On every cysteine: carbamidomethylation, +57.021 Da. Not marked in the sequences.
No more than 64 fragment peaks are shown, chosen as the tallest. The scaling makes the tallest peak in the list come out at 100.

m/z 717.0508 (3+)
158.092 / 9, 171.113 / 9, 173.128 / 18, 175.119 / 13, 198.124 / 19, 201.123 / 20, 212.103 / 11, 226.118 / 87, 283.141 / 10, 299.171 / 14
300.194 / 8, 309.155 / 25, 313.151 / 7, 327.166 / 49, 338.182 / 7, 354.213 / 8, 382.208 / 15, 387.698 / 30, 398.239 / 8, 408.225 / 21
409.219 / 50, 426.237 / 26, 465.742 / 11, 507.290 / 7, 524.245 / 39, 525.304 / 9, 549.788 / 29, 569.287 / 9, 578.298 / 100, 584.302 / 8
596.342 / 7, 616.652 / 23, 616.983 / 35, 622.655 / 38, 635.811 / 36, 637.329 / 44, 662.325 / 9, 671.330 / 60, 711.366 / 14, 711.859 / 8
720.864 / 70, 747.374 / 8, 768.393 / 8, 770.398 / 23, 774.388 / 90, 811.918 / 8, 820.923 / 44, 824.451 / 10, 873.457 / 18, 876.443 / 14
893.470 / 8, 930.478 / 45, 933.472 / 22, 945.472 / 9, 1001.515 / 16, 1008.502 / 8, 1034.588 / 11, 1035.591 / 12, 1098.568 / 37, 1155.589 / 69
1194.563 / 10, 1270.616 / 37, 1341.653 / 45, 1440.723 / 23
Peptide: LGIPQTVVADGPAGVHIDAYR, probability 0.99
Modifications: none; Chemical formula: C96H153N27O29; Monoisotopic mass: 2148.1328 Da; Precursor error: -1.0 ppm; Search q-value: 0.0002; Source protein: Exo-1,4-beta glucosidase (PBR_0352, D8DY03); Position in protein: 81-101; Taxon: Segatella baroniae
Ions assigned:
158.092 / 9 [y1-NH3], 171.113 / 9 [b2], 173.128 / 18 [internal TV-CO], 175.119 / 13 [y1], 198.124 / 19 [internal PQ-CO], 201.123 / 20 [internal TV], 212.103 / 11 [unknown], 226.118 / 87 [internal PQ], 283.141 / 10 [internal GPAG], 299.171 / 14 [unknown]
300.194 / 8 [internal TVV], 309.155 / 25 [internal PQT-H2O], 313.151 / 7 [unknown], 327.166 / 49 [internal PQT], 338.182 / 7 [y2], 354.213 / 8 [unknown], 382.208 / 15 [unknown], 387.698 / 30 [y6²⁺], 398.239 / 8 [unknown], 408.225 / 21 [unknown]
409.219 / 50 [y3], 426.237 / 26 [internal PQTV], 465.742 / 11 [y8²⁺], 507.290 / 7 [unknown], 524.245 / 39 [y4], 525.304 / 9 [internal PQTVV], 549.788 / 29 [y10²⁺], 569.287 / 9 [y11-H2O²⁺], 578.298 / 100 [y11²⁺], 584.302 / 8 [unknown]
596.342 / 7 [internal PQTVVA], 616.652 / 23 [unknown], 616.983 / 35 [unknown], 622.655 / 38 [y18³⁺], 635.811 / 36 [y12²⁺], 637.329 / 44 [y5], 662.325 / 9 [y13-H2O²⁺], 671.330 / 60 [y13²⁺], 711.366 / 14 [unknown], 711.859 / 8 [y14-H2O²⁺]
720.864 / 70 [y14²⁺], 747.374 / 8 [unknown], 768.393 / 8 [unknown], 770.398 / 23 [y15²⁺], 774.388 / 90 [y6], 811.918 / 8 [y16-H2O²⁺], 820.923 / 44 [y16²⁺], 824.451 / 10 [unknown], 873.457 / 18 [y7], 876.443 / 14 [y17-NH3²⁺]
893.470 / 8 [unknown], 930.478 / 45 [y8], 933.472 / 22 [y18²⁺], 945.472 / 9 [unknown], 1001.515 / 16 [y9], 1008.502 / 8 [unknown], 1034.588 / 11 [unknown], 1035.591 / 12 [unknown], 1098.568 / 37 [y10], 1155.589 / 69 [y11]
1194.563 / 10 [unknown], 1270.616 / 37 [y12], 1341.653 / 45 [y13], 1440.723 / 23 [y14]

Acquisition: The biological source of the sample is Segatella baroniae B14. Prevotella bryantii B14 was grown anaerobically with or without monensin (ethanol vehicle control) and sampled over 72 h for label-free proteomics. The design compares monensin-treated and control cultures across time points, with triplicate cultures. Sample details: strain: B14; material: cells; medium: M2-B. Enzymatic digestion was performed using trypsin. Fragment spectra were generated by HCD and measured on Q Exactive HF.